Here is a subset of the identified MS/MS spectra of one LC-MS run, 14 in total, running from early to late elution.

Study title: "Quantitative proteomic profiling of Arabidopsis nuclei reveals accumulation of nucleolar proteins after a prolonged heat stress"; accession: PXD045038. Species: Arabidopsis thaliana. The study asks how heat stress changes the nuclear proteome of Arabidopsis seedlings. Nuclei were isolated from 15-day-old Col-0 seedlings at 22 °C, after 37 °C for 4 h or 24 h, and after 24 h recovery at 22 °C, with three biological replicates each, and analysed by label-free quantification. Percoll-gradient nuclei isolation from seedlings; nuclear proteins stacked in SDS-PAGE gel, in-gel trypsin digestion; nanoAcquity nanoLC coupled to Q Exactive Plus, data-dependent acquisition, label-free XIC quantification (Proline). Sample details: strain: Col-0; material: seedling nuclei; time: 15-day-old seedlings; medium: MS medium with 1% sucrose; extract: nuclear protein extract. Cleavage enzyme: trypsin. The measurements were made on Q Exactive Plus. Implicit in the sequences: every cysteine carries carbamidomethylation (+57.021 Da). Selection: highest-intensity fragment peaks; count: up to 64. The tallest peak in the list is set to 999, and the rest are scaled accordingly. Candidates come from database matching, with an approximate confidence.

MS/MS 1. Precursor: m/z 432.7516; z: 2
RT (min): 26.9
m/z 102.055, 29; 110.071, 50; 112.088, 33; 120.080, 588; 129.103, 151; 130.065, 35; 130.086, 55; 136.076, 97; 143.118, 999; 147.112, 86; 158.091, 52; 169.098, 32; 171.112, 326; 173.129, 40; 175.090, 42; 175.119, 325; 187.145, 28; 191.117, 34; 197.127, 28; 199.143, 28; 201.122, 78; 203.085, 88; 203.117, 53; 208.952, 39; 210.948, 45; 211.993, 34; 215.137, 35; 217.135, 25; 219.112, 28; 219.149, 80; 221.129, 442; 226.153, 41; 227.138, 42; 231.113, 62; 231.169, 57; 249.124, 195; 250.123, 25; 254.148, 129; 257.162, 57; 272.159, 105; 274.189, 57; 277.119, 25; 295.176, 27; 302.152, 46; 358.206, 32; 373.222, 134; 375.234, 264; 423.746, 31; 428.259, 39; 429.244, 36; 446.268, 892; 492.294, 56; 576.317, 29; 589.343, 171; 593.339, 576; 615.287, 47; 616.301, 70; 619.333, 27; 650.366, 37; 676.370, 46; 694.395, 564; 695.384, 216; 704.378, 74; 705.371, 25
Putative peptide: GLTFATVR (prob. 0.99)
Precursor mass error: +2.5 ppm
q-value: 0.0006
Fragment matches:
y1 175.119
y2 274.189
y3 375.234
y4 446.268
y5 593.339
y6 694.395
b2 171.112
b3 272.159
y1-NH3 158.091
y2-NH3 257.162
y3-NH3 358.206
y4-H2O 428.259
y4-NH3 429.244
y5-NH3 576.317
y6-H2O 676.370
b3-H2O 254.148
a2 143.118
precursor-H2O++ 423.746
int. TV-CO 173.129
int. LT-CO 187.145
int. FA-CO 191.117
int. LT-H2O 197.127
int. TV 201.122
int. LT 215.137
int. FA 219.112
int. TF-CO 221.129
int. TF-H2O 231.113
int. TF 249.124
imm R-NH3 112.088
imm F 120.080

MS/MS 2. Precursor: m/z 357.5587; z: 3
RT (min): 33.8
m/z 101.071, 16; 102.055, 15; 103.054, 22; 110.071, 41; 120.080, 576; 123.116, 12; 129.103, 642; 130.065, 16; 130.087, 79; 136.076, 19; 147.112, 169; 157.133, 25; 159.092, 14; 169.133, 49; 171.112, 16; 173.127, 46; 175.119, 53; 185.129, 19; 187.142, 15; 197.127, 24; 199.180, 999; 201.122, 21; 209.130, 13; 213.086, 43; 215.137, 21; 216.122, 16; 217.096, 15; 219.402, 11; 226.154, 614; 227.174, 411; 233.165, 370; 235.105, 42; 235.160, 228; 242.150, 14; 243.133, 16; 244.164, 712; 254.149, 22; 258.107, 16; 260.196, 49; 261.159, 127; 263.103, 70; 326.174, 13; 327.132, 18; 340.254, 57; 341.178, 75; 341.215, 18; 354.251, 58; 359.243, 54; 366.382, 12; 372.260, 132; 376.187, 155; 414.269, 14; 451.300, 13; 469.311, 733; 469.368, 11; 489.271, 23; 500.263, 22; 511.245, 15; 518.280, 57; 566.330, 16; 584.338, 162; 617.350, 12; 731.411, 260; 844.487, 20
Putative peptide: LLLFDPKPK (prob. 0.99)
Precursor mass error: +0.7 ppm
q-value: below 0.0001
Fragment matches:
y1 147.112
y2 244.164
y3 372.260
y4 469.311
y4++ 235.160
y5 584.338
y6 731.411
y7 844.487
b2 227.174
b3 340.254
y1-H2O 129.103
y1-NH3 130.087
y2-H2O 226.154
y4-H2O 451.300
y5-H2O 566.330
a2 199.180
int. DP 213.086
int. LF-CO 233.165
int. FD-CO 235.105
int. LF 261.159
int. FD 263.103
int. DPK 341.178
int. LFD 376.187
int. LLFD 489.271
imm F 120.080

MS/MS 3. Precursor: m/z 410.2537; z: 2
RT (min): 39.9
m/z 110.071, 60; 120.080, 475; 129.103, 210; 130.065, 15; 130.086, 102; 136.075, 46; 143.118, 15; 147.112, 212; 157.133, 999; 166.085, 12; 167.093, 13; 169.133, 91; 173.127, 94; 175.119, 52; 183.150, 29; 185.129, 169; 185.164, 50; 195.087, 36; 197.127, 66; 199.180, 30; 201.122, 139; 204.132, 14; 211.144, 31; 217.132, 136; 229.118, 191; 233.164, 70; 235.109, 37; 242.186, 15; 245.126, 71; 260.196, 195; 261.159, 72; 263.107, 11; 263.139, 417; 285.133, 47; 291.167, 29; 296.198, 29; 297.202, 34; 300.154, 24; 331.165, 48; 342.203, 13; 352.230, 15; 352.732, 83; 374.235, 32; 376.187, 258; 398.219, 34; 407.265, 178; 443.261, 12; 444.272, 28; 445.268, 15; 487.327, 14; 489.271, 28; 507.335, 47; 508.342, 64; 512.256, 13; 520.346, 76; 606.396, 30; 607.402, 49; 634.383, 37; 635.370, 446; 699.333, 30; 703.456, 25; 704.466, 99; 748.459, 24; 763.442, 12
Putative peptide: AIDIFLK (prob. 0.98)
Precursor mass error: +3.2 ppm
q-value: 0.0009
Fragment matches:
y1 147.112
y2 260.196
y3 407.265
y4 520.346
y5 635.370
y6 748.459
b2 185.129
b3 300.154
y1-H2O 129.103
y1-NH3 130.086
y2-H2O 242.186
a2 157.133
int. ID-CO 201.122
int. ID 229.118
int. IF-CO 233.164
int. IF 261.159
int. IDI 342.203
int. DIF 376.187
int. IDIF 489.271
imm F 120.080

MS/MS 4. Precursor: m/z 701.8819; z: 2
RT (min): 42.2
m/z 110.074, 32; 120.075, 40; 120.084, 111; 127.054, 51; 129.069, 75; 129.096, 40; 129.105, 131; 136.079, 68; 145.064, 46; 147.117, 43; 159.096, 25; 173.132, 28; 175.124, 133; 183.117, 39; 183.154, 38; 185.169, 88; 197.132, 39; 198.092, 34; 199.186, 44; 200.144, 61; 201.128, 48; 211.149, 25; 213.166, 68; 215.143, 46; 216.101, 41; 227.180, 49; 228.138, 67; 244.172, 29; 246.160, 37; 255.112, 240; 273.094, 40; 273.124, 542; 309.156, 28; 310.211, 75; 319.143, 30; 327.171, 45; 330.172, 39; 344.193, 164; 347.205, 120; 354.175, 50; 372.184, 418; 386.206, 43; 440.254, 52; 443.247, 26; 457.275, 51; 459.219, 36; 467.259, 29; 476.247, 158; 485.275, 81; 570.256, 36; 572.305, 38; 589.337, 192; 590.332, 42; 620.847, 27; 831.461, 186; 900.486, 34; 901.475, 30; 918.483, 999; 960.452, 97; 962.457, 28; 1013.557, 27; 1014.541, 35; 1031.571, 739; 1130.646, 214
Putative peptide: GSQVISEIIETAR (prob. 0.99)
Precursor mass error: +2.1 ppm
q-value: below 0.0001
Fragment matches:
y2 246.160
y3 347.205
y4 476.247
y5 589.337
y7 831.461
y8 918.483
y9 1031.571
y10 1130.646
b3 273.124
b4 372.184
b5 485.275
b6 572.305
y3-NH3 330.172
y4-NH3 459.219
y8-H2O 900.486
y8-NH3 901.475
y9-H2O 1013.557
y9-NH3 1014.541
y11-H2O++ 620.847
b3-H2O 255.112
b4-H2O 354.175
b5-H2O 467.259
a4 344.193

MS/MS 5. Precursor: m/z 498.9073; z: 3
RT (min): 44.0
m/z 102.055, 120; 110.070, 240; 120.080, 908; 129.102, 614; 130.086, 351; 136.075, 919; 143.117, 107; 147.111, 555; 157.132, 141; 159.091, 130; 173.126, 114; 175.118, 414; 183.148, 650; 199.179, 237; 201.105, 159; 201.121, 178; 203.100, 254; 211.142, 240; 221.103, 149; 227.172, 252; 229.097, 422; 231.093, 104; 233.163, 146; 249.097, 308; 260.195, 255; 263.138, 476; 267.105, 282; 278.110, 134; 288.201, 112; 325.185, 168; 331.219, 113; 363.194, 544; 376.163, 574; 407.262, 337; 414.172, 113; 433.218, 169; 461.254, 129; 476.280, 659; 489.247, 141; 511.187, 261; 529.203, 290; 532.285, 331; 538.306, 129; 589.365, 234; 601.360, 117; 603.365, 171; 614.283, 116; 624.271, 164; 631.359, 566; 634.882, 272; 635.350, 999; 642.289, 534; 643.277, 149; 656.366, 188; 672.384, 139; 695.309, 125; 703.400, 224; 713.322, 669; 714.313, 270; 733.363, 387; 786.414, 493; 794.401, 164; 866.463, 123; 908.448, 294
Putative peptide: EHFDLAM(+15.99)PMFLK (prob. 0.99)
Precursor mass error: -3.1 ppm
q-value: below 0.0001
Fragment matches:
y1 147.111
y2 260.195
y3 407.262
y4 538.306
y5 635.350
b2 267.105
b3 414.172
b4 529.203
b5 642.289
b6 713.322
y1-H2O 129.102
y1-NH3 130.086
b2-H2O 249.097
b4-H2O 511.187
b5-H2O 624.271
b6-H2O 695.309
a1 102.055
a5 614.283
int. PMF 376.163
int. PMFL 489.247
imm H 110.070
imm F 120.080
Likely co-fragmented peptide: RFEVVYNLLSTR/3 at m/z 499.61, with y1 175.118, y3 363.194, b3 433.218, y4 476.280, b4 532.285, y5 589.365, y6 703.400, y7 866.463

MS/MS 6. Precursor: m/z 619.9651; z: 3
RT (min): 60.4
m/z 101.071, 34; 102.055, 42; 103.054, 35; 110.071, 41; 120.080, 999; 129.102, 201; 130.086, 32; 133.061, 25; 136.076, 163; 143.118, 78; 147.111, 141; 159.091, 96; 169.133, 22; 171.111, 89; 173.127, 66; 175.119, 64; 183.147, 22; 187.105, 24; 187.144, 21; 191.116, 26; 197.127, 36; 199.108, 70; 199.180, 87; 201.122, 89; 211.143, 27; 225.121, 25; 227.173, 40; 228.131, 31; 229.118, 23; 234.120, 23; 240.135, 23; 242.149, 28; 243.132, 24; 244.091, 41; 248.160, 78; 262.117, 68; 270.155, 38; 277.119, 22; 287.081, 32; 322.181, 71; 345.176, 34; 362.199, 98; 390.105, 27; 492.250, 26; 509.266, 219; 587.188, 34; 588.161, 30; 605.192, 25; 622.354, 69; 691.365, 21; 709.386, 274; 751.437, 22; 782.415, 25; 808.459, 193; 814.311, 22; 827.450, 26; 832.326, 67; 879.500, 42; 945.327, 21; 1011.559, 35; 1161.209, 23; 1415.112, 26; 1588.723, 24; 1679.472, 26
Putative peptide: GSCNDALNFAVSIFNTK (prob. 0.99)
Precursor mass error: +0.4 ppm
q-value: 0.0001
Fragment matches:
y1 147.111
y2 248.160
y3 362.199
y4 509.266
y5 622.354
y6 709.386
y7 808.459
y8 879.500
b6 605.192
b8 832.326
y1-H2O 129.102
y1-NH3 130.086
y3-NH3 345.176
y4-NH3 492.250
y6-H2O 691.365
b3-H2O 287.081
b6-H2O 587.188
b6-NH3 588.161
b8-H2O 814.311
int. AV-CO 143.118
int. AV 171.111
int. SI-CO 173.127
int. VS 187.105
int. SI 201.122
int. NF 262.117
int. CND 390.105
imm F 120.080

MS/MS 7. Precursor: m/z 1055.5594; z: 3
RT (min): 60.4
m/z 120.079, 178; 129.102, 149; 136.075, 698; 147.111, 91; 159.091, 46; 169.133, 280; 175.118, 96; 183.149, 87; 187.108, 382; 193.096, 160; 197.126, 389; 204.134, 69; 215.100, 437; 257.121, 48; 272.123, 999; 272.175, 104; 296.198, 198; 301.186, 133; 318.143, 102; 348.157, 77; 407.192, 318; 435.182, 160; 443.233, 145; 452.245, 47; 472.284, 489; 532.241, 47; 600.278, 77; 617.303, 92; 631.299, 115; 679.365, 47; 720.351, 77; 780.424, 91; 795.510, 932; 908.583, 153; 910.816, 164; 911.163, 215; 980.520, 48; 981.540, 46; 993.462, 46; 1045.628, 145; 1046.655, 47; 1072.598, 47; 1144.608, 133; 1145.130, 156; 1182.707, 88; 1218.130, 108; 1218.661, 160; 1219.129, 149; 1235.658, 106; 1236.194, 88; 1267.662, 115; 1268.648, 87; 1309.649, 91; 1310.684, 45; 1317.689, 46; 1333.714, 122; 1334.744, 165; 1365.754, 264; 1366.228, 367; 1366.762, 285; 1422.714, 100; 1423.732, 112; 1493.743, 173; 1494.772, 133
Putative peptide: DVGYPVVM(+15.99)GSGVAAASTYLQHHIPLIPSRI (prob. 0.90)
Precursor mass error: +2.4 ppm
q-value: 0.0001
Fragment matches:
y4 472.284
y7 795.510
y8 908.583
y9 1045.628
y10 1182.707
y20++ 1072.598
y22++ 1144.608
y23++ 1218.130
y24++ 1267.662
y26++ 1365.754
b2 215.100
b3 272.123
b4 435.182
b5 532.241
b6 631.299
a2 187.108
int. PV-CO 169.133
int. PV 197.126
int. GYP 318.143
imm Y 136.075

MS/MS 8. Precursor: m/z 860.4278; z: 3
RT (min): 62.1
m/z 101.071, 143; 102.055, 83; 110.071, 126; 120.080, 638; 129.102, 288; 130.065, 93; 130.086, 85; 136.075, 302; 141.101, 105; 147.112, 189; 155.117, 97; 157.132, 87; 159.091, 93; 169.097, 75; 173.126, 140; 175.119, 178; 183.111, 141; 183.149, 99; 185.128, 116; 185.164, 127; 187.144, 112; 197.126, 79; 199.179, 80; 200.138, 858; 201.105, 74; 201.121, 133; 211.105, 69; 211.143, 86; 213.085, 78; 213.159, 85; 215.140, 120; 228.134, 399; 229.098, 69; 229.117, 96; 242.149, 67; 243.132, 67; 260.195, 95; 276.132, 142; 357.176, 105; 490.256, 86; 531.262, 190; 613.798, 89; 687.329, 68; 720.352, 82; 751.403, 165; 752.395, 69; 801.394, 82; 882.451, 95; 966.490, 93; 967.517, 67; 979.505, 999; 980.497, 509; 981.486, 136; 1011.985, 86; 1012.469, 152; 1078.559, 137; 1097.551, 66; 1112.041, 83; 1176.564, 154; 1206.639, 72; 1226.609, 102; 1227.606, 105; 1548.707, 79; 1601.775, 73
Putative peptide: SWTRPPIQMEFQVPMFTASGLR (prob. 0.90)
Precursor mass error: -8.1 ppm
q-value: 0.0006
Fragment matches:
y1 175.119
y7 751.403
y8 882.451
y9 979.505
y9++ 490.256
y10 1078.559
y11 1206.639
b4 531.262
b9 1097.551
b10 1226.609
b10++ 613.798
b11++ 687.329
imm Q 101.071
imm E 102.055
imm F 120.080
imm W 159.091
b10 M+1 1227.606

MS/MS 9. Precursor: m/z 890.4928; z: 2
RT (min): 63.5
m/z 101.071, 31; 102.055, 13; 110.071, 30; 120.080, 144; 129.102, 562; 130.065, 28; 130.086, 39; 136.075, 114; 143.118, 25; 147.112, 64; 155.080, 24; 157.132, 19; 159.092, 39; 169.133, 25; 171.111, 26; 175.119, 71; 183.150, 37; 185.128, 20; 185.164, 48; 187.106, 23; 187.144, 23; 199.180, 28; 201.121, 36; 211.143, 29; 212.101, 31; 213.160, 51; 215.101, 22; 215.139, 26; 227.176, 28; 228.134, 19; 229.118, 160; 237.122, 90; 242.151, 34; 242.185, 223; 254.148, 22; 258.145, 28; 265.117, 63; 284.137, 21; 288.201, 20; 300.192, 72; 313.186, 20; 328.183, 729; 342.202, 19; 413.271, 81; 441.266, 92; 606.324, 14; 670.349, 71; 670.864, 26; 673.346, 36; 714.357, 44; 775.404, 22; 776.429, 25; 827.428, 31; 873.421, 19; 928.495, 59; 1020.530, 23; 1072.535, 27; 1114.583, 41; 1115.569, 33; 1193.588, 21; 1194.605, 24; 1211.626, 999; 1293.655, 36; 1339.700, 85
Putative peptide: LDVLKPWTLTFSFGR (prob. 0.99)
Precursor mass error: -0.5 ppm
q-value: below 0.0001
Fragment matches:
y1 175.119
y6 714.357
y7 827.428
y8 928.495
y9 1114.583
y10 1211.626
y10++ 606.324
y11 1339.700
y11++ 670.349
y13++ 776.429
b2 229.118
b3 328.183
b4 441.266
y10-H2O 1193.588
y10-NH3 1194.605
a2 201.121
a3 300.192
int. VL-CO 185.164
int. DV-CO 187.106
int. TL-CO 187.144
int. VL 213.160
int. DV 215.101
int. TL 215.139
int. LK 242.185
int. PW 284.137
imm F 120.080
imm W 159.092

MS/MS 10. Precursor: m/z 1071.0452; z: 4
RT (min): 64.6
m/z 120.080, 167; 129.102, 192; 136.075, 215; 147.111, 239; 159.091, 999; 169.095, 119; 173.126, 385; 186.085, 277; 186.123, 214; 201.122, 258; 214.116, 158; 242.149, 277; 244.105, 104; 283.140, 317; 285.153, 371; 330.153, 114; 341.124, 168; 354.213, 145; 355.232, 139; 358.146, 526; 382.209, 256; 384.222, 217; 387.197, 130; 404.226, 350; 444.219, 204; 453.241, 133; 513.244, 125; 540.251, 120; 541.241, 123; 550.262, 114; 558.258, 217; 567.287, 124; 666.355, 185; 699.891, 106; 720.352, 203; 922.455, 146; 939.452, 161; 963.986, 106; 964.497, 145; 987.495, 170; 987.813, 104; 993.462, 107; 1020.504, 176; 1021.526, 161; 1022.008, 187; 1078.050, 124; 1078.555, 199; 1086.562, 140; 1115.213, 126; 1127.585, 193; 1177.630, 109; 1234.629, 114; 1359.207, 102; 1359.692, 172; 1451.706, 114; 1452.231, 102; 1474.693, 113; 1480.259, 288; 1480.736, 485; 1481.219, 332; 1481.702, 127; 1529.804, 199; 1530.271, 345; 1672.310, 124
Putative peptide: TVWGNPANVANVVGGETFDVVLDNNGKDLDTVRPVVDWAK (prob. 0.90)
Precursor mass error: +0.3 ppm
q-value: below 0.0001
Fragment matches:
y1 147.111
y3 404.226
y12++ 699.891
y17++ 963.986
y18++ 1021.526
y19++ 1078.050
y20++ 1127.585
y22++ 1234.629
y26++ 1451.706
y27++ 1480.259
y28++ 1529.804
b2 201.122
b3 387.197
b4 444.219
b5 558.258
b9 939.452
y1-H2O 129.102
b5-H2O 540.251
b5-NH3 541.241
b9-NH3 922.455
b10-NH3 993.462
a2 173.126
int. VGG 214.116
int. ANV 285.153
int. WGN 358.146
int. VANV 384.222
int. PANVA 453.241
int. PANVAN 567.287
imm F 120.080
imm W 159.091
y19++ M+1 1078.555

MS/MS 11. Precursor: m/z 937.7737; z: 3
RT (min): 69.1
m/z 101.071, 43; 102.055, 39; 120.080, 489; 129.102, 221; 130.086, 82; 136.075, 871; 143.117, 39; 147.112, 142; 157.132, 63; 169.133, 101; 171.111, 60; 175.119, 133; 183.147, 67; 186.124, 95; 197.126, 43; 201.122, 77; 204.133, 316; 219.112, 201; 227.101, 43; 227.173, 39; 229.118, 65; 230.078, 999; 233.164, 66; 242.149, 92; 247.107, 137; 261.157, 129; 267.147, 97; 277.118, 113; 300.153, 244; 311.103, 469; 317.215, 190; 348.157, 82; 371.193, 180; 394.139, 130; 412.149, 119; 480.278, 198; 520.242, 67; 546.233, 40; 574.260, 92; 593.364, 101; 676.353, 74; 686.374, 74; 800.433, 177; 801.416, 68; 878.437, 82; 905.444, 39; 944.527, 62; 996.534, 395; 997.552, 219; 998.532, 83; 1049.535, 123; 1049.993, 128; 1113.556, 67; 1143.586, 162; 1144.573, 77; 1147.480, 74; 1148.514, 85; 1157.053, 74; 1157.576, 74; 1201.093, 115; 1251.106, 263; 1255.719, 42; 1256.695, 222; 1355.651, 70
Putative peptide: YM(+15.99)TSSQYEDDVERAVDEAILYLGK (prob. 0.90)
Precursor mass error: +1.3 ppm
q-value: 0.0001
Fragment matches:
y1 147.112
y2 204.133
y3 317.215
y4 480.278
y5 593.364
y18++ 1049.535
y19++ 1113.556
y20++ 1157.053
y22++ 1251.106
b2 311.103
b3 412.149
y1-H2O 129.102
y1-NH3 130.086
y2-H2O 186.124
b2-CH4SO 247.107
b3-H2O 394.139
imm Q 101.071
imm E 102.055
imm Y 136.075

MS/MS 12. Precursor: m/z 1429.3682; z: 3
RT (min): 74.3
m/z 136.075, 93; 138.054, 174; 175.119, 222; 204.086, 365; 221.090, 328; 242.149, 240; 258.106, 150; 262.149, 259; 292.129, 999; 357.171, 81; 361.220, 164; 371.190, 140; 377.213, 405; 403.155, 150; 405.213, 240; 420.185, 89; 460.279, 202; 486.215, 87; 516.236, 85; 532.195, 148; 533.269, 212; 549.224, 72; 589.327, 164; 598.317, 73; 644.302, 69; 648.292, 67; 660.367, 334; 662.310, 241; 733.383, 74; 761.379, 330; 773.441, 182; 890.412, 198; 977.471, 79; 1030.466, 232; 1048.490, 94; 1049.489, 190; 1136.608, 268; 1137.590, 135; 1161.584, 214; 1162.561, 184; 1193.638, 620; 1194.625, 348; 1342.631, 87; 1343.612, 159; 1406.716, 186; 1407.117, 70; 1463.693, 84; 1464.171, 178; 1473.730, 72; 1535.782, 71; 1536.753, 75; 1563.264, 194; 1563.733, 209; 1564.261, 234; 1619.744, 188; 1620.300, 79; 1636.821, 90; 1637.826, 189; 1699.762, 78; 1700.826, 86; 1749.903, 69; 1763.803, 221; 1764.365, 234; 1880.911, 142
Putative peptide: YGAIQEVESAIAQLEGTSSEENVMLTENVGPEHIAEVVSR (prob. 0.99)
Precursor mass error: +3.1 ppm
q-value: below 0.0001
Fragment matches:
y1 175.119
y2 262.149
y3 361.220
y4 460.279
y5 589.327
y6 660.367
y7 773.441
y10 1136.608
y11 1193.638
y13 1406.716
y14 1535.782
y15 1636.821
y16 1749.903
y17 1880.911
y25++ 1342.631
y27++ 1463.693
y29++ 1563.264
b2 221.090
b3 292.129
b4 405.213
b5 533.269
b6 662.310
b7 761.379
b8 890.412
b9 977.471
b10 1048.490
b11 1161.584
b14 1473.730
b5-NH3 516.236
b6-H2O 644.302
b10-H2O 1030.466
a4 377.213
a7 733.383
int. IQ 242.149
int. QE 258.106
int. IQE 371.190
int. QEVE 486.215
imm Y 136.075

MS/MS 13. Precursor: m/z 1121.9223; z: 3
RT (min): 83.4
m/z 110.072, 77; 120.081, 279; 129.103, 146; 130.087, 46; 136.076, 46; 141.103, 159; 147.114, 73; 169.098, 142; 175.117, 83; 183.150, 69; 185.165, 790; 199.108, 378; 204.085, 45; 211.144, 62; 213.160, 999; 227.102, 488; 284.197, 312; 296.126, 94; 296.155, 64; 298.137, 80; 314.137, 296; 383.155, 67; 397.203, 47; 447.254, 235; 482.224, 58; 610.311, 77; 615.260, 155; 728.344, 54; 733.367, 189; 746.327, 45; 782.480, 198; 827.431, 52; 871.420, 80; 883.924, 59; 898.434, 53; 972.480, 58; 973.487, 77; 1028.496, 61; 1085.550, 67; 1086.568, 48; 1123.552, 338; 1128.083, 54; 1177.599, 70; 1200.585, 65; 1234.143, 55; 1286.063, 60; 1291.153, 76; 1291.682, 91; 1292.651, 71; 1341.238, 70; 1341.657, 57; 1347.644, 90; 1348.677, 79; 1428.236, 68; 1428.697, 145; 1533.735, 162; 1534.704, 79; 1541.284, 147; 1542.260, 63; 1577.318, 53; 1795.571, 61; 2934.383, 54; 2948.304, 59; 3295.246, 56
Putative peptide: LVAPESSVDLVTVAQALHWFDLTNFYSNVK (prob. 0.90)
Precursor mass error: +7.8 ppm
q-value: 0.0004
Fragment matches:
y1 147.114
y4 447.254
y5 610.311
y7 871.420
y8 972.480
y9 1085.550
y10 1200.585
y11 1347.644
y12 1533.735
y22++ 1291.153
b2 213.160
b3 284.197
b9 898.434
y1-H2O 129.103
y1-NH3 130.087
y14-NH3++ 883.924
a2 185.165
int. AP-CO 141.103
int. AP 169.098
int. PE-CO 199.108
int. PE 227.102
int. APE 298.137
int. VAPE 397.203
int. PESSVD 615.260
imm H 110.072
imm F 120.081
imm Y 136.076

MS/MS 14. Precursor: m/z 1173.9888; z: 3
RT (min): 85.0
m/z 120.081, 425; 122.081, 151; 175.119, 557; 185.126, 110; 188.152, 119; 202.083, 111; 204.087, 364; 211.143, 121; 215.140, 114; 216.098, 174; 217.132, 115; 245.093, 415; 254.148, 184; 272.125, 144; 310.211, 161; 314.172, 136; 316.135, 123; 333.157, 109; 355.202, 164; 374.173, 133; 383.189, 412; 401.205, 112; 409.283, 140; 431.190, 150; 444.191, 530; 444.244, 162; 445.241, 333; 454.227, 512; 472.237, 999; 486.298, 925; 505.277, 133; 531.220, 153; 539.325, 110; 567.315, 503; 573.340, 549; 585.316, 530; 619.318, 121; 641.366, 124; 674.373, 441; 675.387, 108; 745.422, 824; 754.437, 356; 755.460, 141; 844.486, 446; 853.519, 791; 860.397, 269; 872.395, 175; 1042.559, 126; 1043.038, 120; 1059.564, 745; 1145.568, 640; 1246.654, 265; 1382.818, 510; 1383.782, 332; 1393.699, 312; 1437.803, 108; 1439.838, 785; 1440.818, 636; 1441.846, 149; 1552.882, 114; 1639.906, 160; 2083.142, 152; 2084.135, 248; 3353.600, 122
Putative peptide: EASLAIPLFSPVLVPM(+15.99)AQSLGPLLSQVATSPTIR (prob. 0.90)
Precursor mass error: +0.7 ppm
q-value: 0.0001
Fragment matches:
y1 175.119
y4 486.298
y5 573.340
y6 674.373
y7 745.422
y8 844.486
y10 1059.564
y13 1382.818
y14 1439.838
y15 1552.882
y16 1639.906
y20 2083.142
b4 401.205
b5 472.237
b6 585.316
y10-NH3 1042.559
b4-H2O 383.189
b5-H2O 454.227
b6-H2O 567.315
a5 444.244
int. LA 185.126
int. IP 211.143
int. TI 215.140
int. QS 216.098
int. PM(+15.99) 245.093
int. PVL 310.211
int. PM(+15.99)AQ 444.191
int. PLFS 445.241
int. PM(+15.99)AQS 531.220
int. PLFSPV 641.366
imm F 120.081
y20 M+1 2084.135